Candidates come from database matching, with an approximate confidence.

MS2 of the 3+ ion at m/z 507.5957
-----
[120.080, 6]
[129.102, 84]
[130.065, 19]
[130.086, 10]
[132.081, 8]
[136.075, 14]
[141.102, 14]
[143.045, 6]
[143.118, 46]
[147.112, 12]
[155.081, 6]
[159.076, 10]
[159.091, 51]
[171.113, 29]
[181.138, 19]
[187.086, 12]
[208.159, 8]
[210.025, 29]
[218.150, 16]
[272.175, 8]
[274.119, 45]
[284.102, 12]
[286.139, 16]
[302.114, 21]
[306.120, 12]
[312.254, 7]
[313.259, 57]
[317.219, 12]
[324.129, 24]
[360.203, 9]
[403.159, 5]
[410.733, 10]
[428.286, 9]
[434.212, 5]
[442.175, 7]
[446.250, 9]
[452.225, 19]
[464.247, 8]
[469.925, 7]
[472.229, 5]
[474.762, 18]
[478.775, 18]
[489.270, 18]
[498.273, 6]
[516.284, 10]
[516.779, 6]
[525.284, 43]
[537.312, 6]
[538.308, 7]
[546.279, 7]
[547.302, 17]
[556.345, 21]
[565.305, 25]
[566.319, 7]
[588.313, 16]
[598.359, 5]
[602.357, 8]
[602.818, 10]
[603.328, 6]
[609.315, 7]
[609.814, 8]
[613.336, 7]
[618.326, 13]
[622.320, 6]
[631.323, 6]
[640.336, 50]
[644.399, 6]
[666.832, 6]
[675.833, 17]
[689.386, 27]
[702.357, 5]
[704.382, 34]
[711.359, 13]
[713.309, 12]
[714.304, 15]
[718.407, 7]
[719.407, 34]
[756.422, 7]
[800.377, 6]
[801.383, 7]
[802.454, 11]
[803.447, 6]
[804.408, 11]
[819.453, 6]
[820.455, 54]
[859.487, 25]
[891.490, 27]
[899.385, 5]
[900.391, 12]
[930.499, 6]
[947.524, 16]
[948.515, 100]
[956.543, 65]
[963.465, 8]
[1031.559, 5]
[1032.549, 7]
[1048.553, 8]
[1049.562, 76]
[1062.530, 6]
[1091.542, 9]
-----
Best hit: VADWTGATYQDK(+4)R(+6) 99%
Monoisotopic mass: 1519.7664 Da; Precursor mass error: -0.8 ppm; Bond coverage: 12 of 12; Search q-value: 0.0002; Protein: Eukaryotic translation initiation factor 3 subunit D (EIF3D, O15371); Organism: Homo sapiens; Order taken from the database: none
Peak annotations:
mz,ion
948.515,y8
1049.562,y9
313.259,y2
820.455,y6
159.091,immonium W
143.118,a2
274.119,int. DW-CO
525.284,y9^2
719.407,y5
171.113,b2
891.490,y7
556.345,y4
302.114,int. DW
181.138,y1
474.762,y8^2
675.833,y11^2
286.139,b3
136.075,immonium Y
618.326,y10^2
711.359,y12^2
159.076,int. TG
410.733,y6^2
516.284,y9-H2O^2
428.286,y3
446.250,y7^2
609.814,y10-NH3^2
609.315,y10-H2O^2
666.832,y11-H2O^2
930.499,y8-H2O
1031.559,y9-H2O
403.159,int. DWT
702.357,y12-H2O^2

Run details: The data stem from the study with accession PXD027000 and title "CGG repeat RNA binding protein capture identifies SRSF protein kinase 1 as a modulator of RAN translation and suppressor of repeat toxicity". The sample was prepared from Homo sapiens. The study captures proteins bound to CGG repeat RNA inside cells to find regulators of repeat-associated non-AUG (RAN) translation in FXTAS. HEK293T cells were SILAC-labelled, with light cells expressing a PP7-tagged AUG-nLuc control RNA, medium cells a CGG100 repeat RNA and heavy cells a GGGGCC70 repeat RNA. Tagged RNAs were pulled down via FLAG-tagged PP7 coat protein under basal conditions or after thapsigargin-induced stress, in two independent experiments. Sample details: strain: HEK293T; material: cells; extract: FLAG pull-down of PP7-tagged RNA. The digest was prepared with trypsin. Spectra from Orbitrap Fusion, fragmentation method HCD.